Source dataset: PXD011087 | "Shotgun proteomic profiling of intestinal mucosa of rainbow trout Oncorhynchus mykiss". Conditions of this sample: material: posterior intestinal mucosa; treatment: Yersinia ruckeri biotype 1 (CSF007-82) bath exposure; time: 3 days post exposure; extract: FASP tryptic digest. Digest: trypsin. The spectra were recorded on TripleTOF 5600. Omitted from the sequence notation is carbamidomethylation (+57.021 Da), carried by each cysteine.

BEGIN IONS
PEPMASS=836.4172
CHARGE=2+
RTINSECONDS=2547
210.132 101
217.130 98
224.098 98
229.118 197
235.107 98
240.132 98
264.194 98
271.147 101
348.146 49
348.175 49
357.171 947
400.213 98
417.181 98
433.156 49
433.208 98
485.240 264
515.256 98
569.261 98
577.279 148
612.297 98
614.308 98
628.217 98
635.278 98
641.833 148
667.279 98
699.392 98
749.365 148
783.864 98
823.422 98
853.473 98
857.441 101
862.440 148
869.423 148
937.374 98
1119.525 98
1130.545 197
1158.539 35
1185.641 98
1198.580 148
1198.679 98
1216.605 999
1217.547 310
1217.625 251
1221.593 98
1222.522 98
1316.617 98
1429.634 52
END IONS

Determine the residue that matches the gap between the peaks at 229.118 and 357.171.
Gap: 128.053 | Match: glutamine (Q) | Residue mass: 128.059

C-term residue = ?
Lysine, K.

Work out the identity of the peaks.
485.240  y4
699.392  y6 +TL
857.441  y8 +AS
1119.525  y10 +FD
1216.605  y11 +P
229.118  b2 +VE
357.171  b3 +Q
1198.580  y11-H2O

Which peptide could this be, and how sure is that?
VEQVPFDASTLHSNK (high)

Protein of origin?
Macrophage-capping protein (A0A8C7PGH3), residues 381 to 395 (shared; other genes: 2).

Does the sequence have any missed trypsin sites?
It has none.